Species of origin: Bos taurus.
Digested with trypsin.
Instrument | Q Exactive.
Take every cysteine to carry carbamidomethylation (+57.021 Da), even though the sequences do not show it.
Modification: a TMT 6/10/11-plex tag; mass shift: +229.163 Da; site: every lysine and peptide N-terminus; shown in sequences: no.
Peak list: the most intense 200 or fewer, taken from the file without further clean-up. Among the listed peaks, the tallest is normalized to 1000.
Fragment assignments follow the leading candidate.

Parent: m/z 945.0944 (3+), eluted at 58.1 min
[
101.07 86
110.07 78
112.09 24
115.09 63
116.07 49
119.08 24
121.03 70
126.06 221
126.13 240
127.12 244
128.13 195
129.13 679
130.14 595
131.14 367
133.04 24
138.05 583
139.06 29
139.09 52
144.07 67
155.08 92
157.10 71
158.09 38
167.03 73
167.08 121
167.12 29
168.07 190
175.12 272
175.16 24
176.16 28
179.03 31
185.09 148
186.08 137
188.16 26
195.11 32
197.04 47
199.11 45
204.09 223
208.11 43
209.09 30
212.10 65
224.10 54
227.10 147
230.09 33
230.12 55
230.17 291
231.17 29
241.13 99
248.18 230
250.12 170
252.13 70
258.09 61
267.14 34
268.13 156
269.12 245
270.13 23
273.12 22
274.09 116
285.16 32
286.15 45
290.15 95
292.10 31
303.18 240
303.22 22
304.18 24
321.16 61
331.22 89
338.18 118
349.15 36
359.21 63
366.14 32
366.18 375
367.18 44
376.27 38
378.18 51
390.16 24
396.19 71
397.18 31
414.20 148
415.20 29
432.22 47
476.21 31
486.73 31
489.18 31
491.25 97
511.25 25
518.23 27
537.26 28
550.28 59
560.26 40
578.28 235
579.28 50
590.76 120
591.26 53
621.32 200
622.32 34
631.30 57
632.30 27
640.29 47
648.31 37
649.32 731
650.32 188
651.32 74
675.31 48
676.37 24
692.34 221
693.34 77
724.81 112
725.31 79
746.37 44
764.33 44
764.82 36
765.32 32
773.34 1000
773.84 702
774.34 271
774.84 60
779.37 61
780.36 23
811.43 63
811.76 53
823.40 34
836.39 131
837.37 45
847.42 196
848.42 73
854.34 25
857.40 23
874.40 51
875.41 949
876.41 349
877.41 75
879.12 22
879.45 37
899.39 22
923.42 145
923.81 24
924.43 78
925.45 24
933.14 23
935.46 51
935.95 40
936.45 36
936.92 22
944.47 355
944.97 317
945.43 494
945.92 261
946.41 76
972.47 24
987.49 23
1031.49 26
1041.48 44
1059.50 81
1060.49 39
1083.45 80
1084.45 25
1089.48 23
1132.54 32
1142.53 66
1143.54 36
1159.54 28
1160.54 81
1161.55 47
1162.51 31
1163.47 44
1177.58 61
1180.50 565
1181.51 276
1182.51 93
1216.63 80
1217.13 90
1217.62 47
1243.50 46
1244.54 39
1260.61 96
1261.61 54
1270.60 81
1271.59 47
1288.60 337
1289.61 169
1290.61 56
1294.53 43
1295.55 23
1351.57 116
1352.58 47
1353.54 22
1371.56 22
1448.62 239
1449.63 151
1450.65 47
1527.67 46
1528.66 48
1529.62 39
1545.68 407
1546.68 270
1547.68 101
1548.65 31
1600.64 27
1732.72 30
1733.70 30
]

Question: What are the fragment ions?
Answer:
- y1, 175.12
- y2, 303.18
- y3, 432.22
- y5, 692.34
- y6, 779.37
- y7, 836.39
- y8, 923.42
- y9, 1083.45
- y10, 1180.50
- y10++, 590.76
- y12, 1351.57
- y13, 1448.62
- y13++, 724.81
- y14, 1545.68
- y14++, 773.34
- y15++, 837.37
- b1, 331.22
- b2, 491.25
- b3, 578.28
- b4, 649.32
- b5, 746.37
- b6, 875.41
- b7, 972.47
- b8, 1059.50
- b9, 1160.54
- b10, 1288.60
- y1-NH3, 158.09
- y5-NH3, 675.31
- y10-NH3, 1163.47
- y14-H2O, 1527.67
- y14-NH3, 1528.66
- y14-H2O++, 764.33
- y14-NH3++, 764.82
- b3-H2O, 560.26
- b4-H2O, 631.30
- b6-H2O, 857.40
- b8-H2O, 1041.48
- b9-H2O, 1142.53
- b10-H2O, 1270.60
- a1, 303.22
- a3, 550.28
- a4, 621.32
- a6, 847.42
- a7, 944.47
- a10, 1260.61
- int PG, 155.08
- int PS-CO, 157.10
- int PS-H2O, 167.08
- int PP-CO, 167.12
- int PS, 185.09
- int PP, 195.11
- int PE-CO, 199.11
- int PE-H2O, 209.09
- int NP, 212.10
- int PE, 227.10
- int PC-CO, 230.09
- int TQ, 230.12
- int PPG, 252.13
- int PC, 258.09
- int PGN, 269.12
- int PPGN, 366.18
- int PYE, 390.16
- int PSTQ, 414.20
- int PCSGS, 489.18
- int PSTQP, 511.25
- int PYEQ, 518.23
- int PEPSTQ, 640.29
- imm(Q), 101.07
- imm(R-NH3), 112.09
- imm(C(cam)), 133.04
- tag ion, 230.17
- tag reporter, 126.13
- tag reporter, 127.12
- tag reporter, 128.13
- tag reporter, 129.13
- tag reporter, 130.14
- tag reporter, 131.14
- tag ion M+1, 231.17
- int PGN M+1, 270.13
- y2 M+1, 304.18
- int PPGN M+1, 367.18
- int PSTQ M+1, 415.20
- b3 M+1, 579.28
- y10++ M+1, 591.26
- b4 M+1, 650.32
- b4 M+2, 651.32
- y5 M+1, 693.34
- y14-NH3++ M+1, 765.32
- y14++ M+1, 773.84
- y14++ M+2, 774.34
- y14++ M+3, 774.84
- a6 M+1, 848.42
- b6 M+1, 876.41
- b6 M+2, 877.41
- y9 M+1, 1084.45
- b9-H2O M+1, 1143.54
- b9 M+1, 1161.55
- y10 M+1, 1181.51
- y10 M+2, 1182.51
- a10 M+1, 1261.61
- b10-H2O M+1, 1271.59
- b10 M+1, 1289.61
- b10 M+2, 1290.61
- y12 M+1, 1352.58
- y13 M+1, 1449.63
- y14 M+1, 1546.68
- y14 M+2, 1547.68

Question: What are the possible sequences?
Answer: TCSAPEPSTQPPGNPCSGSPYEQR
Confidence: near certain

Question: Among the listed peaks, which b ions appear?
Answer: b1, b2, b3, b4, b5, b6, b7, b8, b9 and b10.